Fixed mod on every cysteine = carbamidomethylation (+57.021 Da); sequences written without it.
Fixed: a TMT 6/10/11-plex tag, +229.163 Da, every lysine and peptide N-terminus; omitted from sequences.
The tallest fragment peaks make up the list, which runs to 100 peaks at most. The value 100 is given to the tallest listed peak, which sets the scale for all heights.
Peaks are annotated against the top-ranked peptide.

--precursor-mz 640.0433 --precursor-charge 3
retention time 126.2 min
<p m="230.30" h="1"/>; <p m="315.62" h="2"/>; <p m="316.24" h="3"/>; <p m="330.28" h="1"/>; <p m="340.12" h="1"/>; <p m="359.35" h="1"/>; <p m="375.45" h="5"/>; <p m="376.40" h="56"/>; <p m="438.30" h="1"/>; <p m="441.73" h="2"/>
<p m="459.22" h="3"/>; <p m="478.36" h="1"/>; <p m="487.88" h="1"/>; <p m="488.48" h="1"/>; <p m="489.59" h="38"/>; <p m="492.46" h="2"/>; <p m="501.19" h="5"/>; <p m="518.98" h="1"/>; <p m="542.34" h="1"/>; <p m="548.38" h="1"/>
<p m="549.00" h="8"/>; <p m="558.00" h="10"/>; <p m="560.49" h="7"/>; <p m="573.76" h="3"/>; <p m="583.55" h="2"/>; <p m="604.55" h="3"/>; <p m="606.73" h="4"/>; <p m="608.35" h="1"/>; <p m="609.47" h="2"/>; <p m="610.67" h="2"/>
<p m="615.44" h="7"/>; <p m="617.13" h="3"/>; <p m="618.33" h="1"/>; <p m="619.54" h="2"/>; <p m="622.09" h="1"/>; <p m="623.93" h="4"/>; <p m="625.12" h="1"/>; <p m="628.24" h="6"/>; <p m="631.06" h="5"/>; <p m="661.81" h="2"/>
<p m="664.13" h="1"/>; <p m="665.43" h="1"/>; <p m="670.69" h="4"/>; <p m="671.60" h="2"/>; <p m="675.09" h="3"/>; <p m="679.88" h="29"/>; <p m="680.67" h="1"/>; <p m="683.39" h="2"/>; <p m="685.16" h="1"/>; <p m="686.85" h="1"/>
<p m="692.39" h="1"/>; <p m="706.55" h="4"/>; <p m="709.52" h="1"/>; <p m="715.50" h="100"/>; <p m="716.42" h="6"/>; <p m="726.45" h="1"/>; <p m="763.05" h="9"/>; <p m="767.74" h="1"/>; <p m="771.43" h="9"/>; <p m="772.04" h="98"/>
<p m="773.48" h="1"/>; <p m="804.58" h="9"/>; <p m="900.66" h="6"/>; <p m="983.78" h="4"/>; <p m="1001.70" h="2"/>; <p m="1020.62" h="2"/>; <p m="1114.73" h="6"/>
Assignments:
  376.40 y(1) +K
  489.59 y(2) +I
  560.49 y(3) +A
  804.58 y(5) +DE
  670.69 b(4)
  900.66 b(6) +TE
  1001.70 b(7) +T
  1114.73 b(8) +L
  558.00 b(8)²⁺
  615.44 b(9)²⁺ +D
  679.88 b(10)²⁺ +E
  715.50 b(11)²⁺ +A
  772.04 b(12)²⁺ +I
  492.46 b(7)-H2O²⁺
  549.00 b(8)-H2O²⁺
  706.55 b(11)-H2O²⁺
  763.05 b(12)-H2O²⁺
Interpretation: VVLETETLDEAIK - 99%
Modifications: only the fixed ones
Calculated mass: 1917.1076 Da
Precursor error: +0.2 ppm
Species: Mus musculus

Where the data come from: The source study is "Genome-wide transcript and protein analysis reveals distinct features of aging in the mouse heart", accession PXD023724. Organism: Mus musculus. Conditions of this sample: strain: Diversity Outbred; material: heart; mixed in run: 10 mice of ages 6, 12 and 18 months, both sexes. The digestion used trypsin. Fragment spectra were generated by CID and measured on Orbitrap Fusion. MS2 resolution: low (0.5 m/z tolerance).